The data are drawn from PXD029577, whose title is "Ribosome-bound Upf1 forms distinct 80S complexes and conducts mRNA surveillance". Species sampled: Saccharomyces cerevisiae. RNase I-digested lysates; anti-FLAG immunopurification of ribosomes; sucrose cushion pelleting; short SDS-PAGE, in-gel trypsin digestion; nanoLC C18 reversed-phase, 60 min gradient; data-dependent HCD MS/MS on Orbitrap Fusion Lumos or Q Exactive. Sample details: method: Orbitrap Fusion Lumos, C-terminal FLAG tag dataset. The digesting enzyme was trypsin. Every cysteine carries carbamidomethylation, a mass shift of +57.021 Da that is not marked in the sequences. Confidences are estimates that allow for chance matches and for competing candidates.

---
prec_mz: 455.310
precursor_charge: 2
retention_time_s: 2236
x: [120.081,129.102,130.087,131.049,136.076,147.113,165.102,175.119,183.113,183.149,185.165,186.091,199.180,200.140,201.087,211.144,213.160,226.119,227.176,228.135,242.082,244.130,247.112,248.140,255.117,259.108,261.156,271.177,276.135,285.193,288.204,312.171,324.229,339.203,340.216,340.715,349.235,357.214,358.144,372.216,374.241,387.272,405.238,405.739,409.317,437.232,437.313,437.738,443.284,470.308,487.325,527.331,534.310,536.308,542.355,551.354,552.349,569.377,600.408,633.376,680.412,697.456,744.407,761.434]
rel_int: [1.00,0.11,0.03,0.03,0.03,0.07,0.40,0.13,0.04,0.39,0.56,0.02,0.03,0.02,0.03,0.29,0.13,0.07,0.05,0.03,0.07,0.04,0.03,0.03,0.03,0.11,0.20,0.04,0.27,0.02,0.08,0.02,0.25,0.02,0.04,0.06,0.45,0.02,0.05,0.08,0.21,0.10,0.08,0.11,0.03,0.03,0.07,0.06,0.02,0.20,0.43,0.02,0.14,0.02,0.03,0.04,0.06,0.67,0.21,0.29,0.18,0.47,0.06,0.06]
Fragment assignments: 185.17 [a2] | 697.46 [y6] | 349.24 [y6++] | 487.33 [y4] | 324.23 [internal-PII] | 374.24 [y3] | 600.41 [y5] | 261.16 [y2] | 213.16 [b2] | 129.10 [y1-H2O] | 437.31 [internal-PIIL] | 147.11 [y1] | 551.35 [internal-PIILN] | 244.13 [y2-NH3] | 130.09 [y1-NH3] | 357.21 [y3-NH3]
Proposed peptide: LVPIILNK (0.99)
Elemental formula: C44H80N10O10
Calculated mass: 908.6059 Da
Bonds covered: 6 of 7
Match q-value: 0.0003
Protein match: Synchronized import protein 1 (SYO1, Q07395)
Protein positions: 77-84
Organism: Saccharomyces cerevisiae
Measured neutral mass: 908.605 Da